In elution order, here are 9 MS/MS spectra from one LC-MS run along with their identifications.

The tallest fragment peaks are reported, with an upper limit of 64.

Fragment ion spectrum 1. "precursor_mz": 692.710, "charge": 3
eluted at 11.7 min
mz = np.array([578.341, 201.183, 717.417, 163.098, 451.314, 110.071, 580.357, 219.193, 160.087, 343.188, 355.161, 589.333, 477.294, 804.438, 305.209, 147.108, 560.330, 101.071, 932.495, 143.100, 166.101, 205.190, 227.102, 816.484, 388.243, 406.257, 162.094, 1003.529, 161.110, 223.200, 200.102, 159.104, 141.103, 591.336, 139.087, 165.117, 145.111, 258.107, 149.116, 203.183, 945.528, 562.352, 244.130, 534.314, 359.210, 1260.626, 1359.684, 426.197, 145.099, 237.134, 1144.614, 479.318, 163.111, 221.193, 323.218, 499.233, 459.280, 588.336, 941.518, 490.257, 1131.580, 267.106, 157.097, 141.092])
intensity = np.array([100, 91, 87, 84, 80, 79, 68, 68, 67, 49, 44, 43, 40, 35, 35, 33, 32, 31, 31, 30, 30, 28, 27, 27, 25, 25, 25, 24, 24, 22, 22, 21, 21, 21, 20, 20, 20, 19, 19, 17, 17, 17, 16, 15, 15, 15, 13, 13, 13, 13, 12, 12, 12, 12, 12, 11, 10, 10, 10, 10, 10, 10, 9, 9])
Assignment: (itraq8)-TATPEQAQEVHEK(itraq8)
ID confidence: 0.99
Ions assigned: 101.071 = immonium Q | 110.071 = immonium H | 305.209 = whole tag | 355.161 = internal-PEQ | 359.210 = y3 2+ | 406.257 = b1 | 426.197 = internal-PEQA | 451.314 = y1 | 459.280 = b2-H2O | 477.294 = b2 | 560.330 = b3-H2O | 562.352 = y2-H2O | 578.341 = b3 | 580.357 = y2 | 717.417 = y3 | 804.438 = b5 | 816.484 = y4 | 932.495 = b6 | 945.528 = y5 | 1003.529 = b7 | 1131.580 = b8 | 1144.614 = y7 | 1260.626 = b9 | 1359.684 = b10

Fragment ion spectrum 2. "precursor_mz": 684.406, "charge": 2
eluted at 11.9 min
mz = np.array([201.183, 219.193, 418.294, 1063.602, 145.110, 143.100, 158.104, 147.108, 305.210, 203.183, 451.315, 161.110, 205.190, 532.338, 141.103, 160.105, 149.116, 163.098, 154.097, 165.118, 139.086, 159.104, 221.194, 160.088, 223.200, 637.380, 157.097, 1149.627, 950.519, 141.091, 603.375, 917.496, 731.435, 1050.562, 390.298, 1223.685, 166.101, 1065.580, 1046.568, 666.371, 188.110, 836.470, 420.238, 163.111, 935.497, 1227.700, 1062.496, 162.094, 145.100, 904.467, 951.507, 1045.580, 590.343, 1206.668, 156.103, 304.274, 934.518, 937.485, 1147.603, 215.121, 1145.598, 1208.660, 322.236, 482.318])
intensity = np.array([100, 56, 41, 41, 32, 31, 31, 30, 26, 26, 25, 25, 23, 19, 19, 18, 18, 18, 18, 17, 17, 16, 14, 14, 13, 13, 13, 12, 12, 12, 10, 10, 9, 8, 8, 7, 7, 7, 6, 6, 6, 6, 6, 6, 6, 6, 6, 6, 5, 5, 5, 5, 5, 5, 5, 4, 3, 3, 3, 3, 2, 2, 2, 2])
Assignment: (itraq8)-LNAQGEK(itraq8)
ID confidence: 0.99
Ions assigned: 305.210 = whole tag | 390.298 = a1 | 418.294 = b1 | 451.315 = y1 | 532.338 = b2 | 603.375 = b3 | 637.380 = y3 | 731.435 = b4 | 836.470 = y5 | 917.496 = b6 | 950.519 = y6

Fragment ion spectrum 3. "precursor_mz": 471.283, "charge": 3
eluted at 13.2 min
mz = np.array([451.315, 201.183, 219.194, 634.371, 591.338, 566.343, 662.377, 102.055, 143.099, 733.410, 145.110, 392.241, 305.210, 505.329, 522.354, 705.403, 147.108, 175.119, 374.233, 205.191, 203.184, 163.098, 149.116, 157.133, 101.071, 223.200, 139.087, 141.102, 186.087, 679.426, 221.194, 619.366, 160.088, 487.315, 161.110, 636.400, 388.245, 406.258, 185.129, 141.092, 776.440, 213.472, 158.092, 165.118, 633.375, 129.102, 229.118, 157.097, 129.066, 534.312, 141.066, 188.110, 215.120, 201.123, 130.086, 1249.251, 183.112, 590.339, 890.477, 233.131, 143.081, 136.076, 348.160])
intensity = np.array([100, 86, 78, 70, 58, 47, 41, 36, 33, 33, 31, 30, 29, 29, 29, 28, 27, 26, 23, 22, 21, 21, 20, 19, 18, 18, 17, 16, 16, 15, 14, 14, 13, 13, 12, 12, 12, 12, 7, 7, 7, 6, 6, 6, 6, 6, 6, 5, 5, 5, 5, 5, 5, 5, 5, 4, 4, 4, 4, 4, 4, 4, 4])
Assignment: (itraq8)-SLEAANAK(itraq8)
ID confidence: 0.99
Ions assigned: 102.055 = immonium E | 305.210 = whole tag | 392.241 = b1 | 451.315 = y1 | 487.315 = b2-H2O | 505.329 = b2 | 522.354 = y2 | 619.366 = y3-NH3 | 634.371 = b3 | 636.400 = y3 | 705.403 = b4 | 776.440 = b5 | 890.477 = b6
Probably mixed in: (itraq8)-TQGAALDK(itraq8) (3+), giving 534.312 = b2 | 566.343 = y2 | 591.338 = b3 | 662.377 = b4 | 679.426 = y3 | 733.410 = b5

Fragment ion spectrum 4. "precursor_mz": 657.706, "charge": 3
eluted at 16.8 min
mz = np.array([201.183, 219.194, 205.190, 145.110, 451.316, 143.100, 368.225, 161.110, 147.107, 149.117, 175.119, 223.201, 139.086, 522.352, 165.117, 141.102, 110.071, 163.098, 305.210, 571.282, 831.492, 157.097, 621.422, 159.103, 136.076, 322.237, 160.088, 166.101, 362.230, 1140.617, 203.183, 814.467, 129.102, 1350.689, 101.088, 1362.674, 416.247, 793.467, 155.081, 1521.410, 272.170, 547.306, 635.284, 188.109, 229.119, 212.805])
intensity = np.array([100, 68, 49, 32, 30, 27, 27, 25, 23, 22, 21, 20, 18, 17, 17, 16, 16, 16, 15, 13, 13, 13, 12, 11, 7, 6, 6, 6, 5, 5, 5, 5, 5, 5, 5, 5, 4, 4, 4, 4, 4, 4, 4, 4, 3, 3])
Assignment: (itraq8)-GVVRDPYSGDVAK(itraq8)
ID confidence: 0.90
Ions assigned: 136.076 = immonium Y | 305.210 = whole tag | 362.230 = b1 | 416.247 = b5 2+ | 451.316 = y1 | 522.352 = y2 | 621.422 = y3 | 793.467 = y5 | 814.467 = b5-NH3 | 831.492 = b5 | 1140.617 = y8 | 1350.689 = b10

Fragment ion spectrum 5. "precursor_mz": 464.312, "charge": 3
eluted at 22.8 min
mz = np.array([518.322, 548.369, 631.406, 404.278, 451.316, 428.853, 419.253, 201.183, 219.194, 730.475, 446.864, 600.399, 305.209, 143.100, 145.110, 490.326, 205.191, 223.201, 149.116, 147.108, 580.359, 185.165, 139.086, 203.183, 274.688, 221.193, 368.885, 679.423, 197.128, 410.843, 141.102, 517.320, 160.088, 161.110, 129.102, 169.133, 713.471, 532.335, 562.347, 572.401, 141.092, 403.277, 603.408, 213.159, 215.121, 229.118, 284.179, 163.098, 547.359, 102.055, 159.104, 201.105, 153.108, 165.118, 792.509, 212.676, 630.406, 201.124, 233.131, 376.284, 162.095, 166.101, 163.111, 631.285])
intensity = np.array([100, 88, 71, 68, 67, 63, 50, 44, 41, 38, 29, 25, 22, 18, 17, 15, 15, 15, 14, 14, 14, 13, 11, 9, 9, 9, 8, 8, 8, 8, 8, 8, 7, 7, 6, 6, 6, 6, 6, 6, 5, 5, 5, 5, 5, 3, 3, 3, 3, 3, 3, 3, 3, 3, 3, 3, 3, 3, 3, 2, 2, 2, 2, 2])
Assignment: (itraq8)-NVIVIPK(itraq8)
ID confidence: 0.99
Ions assigned: 185.165 = internal-VI-CO | 213.159 = internal-VI | 274.688 = y2 2+ | 305.209 = whole tag | 419.253 = b1 | 451.316 = y1 | 490.326 = a2 | 518.322 = b2 | 548.369 = y2 | 603.408 = a3 | 631.406 = b3 | 730.475 = b4

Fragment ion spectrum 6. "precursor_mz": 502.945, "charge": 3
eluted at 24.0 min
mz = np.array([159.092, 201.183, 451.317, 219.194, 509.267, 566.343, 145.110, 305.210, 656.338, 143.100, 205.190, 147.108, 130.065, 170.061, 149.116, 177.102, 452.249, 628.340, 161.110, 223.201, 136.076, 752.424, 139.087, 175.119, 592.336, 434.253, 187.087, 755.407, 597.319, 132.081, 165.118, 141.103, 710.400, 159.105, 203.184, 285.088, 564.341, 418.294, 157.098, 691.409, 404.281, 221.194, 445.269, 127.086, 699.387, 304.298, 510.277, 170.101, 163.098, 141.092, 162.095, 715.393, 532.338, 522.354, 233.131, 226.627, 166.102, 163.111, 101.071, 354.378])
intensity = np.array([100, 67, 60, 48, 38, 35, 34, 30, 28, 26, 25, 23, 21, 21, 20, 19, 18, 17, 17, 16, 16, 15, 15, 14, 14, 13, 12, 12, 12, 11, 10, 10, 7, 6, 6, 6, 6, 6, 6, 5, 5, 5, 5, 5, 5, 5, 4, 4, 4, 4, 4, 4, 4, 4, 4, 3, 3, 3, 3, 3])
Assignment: (itraq8)-M(ox)GFVWDK(itraq8)
ID confidence: 0.99
Ions assigned: 159.092 = immonium W | 445.269 = b2-CH4SO | 451.317 = y1 | 452.249 = b1 | 509.267 = b2 | 566.343 = y2 | 592.336 = b3-CH4SO | 628.340 = a3 | 656.338 = b3 | 691.409 = b4-CH4SO | 752.424 = y3 | 755.407 = b4

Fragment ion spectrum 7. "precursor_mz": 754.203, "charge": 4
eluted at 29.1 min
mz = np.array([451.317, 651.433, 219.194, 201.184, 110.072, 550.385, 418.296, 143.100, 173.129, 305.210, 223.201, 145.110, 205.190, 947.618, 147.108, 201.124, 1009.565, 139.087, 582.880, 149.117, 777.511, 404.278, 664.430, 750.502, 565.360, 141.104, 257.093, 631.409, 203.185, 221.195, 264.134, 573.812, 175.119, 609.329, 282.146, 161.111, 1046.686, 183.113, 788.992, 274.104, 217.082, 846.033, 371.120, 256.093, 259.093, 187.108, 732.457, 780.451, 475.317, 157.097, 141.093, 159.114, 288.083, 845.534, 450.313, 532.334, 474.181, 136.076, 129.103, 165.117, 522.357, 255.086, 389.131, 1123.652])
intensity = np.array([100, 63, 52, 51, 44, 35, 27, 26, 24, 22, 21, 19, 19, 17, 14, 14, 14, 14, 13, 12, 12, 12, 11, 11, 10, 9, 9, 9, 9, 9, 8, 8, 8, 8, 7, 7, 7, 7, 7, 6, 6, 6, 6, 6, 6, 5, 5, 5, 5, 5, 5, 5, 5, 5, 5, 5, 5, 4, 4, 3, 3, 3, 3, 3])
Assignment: (itraq8)-IGGVTK(itraq8)PTTIISVDGDTVTVK(itraq8)
ID confidence: 0.99
Ions assigned: 256.093 = internal-GDT-H2O | 274.104 = internal-GDT | 288.083 = internal-DGD | 305.210 = whole tag | 389.131 = internal-DGDT | 418.296 = b1 | 451.317 = y1 | 475.317 = b2 | 532.334 = b3 | 550.385 = y2 | 582.880 = b6 2+ | 631.409 = b4 | 651.433 = y3 | 732.457 = b5 | 750.502 = y4 | 788.992 = b10 2+ | 845.534 = b11 2+ | 846.033 = b11 2+ isotope | 1123.652 = b17-H2O 2+

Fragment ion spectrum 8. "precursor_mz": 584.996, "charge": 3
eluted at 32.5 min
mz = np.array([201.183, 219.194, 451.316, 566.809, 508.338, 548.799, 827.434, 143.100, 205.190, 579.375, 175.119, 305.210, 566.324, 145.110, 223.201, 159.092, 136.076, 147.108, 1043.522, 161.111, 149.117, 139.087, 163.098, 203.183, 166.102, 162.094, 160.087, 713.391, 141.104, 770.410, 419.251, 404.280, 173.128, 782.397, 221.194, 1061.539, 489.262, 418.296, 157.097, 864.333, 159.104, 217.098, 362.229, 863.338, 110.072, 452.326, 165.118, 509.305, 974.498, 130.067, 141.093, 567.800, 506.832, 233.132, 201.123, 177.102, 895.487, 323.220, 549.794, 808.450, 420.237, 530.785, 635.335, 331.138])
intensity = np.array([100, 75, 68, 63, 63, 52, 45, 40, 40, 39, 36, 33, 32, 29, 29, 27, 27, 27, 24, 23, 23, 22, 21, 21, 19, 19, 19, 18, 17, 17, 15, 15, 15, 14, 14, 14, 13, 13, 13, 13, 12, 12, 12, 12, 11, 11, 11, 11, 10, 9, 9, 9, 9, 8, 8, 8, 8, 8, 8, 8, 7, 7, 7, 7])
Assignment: (itraq8)-GFGFGGFSLAGK(itraq8)
ID confidence: 0.90
Ions assigned: 305.210 = whole tag | 362.229 = b1 | 451.316 = y1 | 508.338 = y2 | 509.305 = b2 | 566.324 = b3 | 579.375 = y3 | 713.391 = b4 | 770.410 = b5 | 827.434 = b6 | 974.498 = b7 | 1043.522 = b8-H2O | 1061.539 = b8

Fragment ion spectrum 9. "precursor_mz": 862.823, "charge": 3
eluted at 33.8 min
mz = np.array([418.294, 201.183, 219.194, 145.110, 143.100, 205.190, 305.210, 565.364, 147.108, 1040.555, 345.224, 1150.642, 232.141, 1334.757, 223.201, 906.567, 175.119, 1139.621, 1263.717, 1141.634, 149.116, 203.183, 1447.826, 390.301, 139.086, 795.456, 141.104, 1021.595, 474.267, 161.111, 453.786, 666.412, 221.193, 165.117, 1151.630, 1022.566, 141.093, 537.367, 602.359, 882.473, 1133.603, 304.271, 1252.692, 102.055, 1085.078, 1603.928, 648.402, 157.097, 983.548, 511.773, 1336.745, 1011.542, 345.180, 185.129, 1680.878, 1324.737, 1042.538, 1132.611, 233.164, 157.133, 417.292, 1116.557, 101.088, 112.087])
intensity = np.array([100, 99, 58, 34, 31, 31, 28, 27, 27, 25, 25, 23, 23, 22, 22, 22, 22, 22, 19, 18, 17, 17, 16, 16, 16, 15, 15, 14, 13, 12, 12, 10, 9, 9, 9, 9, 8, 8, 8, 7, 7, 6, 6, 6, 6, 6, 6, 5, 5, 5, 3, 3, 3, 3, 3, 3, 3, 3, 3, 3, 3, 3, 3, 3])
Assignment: (itraq8)-LFTESTGVLALEDK(itraq8)ELGR
ID confidence: 0.99
Ions assigned: 102.055 = immonium E | 112.087 = immonium R-NH3 | 157.097 = internal-GV | 157.133 = internal-LA-CO | 175.119 = y1 | 185.129 = internal-LA | 232.141 = y2 | 305.210 = whole tag | 345.224 = y3 | 390.301 = a1 | 418.294 = b1 | 453.786 = y5 2+ | 474.267 = y4 | 537.367 = a2 | 565.364 = b2 | 648.402 = b3-H2O | 666.412 = b3 | 795.456 = b4 | 882.473 = b5 | 906.567 = y5 | 983.548 = b6 | 1011.542 = y16 2+ | 1021.595 = y6 | 1040.555 = b7 | 1085.078 = y17 2+ | 1132.611 = y7-H2O | 1133.603 = y7-NH3 | 1139.621 = b8 | 1150.642 = y7 | 1252.692 = b9 | 1263.717 = y8 | 1334.757 = y9 | 1447.826 = y10 | 1603.928 = y12 | 1680.878 = b13

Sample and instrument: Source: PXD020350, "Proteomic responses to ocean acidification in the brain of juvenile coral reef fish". The sample analysed here came from Acanthochromis polyacanthus. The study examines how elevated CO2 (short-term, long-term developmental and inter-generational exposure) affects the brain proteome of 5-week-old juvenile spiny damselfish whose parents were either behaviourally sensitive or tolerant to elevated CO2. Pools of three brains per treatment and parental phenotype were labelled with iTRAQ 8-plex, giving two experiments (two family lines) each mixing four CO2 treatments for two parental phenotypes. The sample: material: whole brain; time: juvenile, 5 weeks old; extract: protein, tryptic peptides, SCX fractionated; mixed channels: control and elevated CO2 (short-term, long-term, inter-generational) for sensitive and tolerant parental phenotypes. The protein sample was treated with trypsin for digestion. The data come from Q Exactive HF.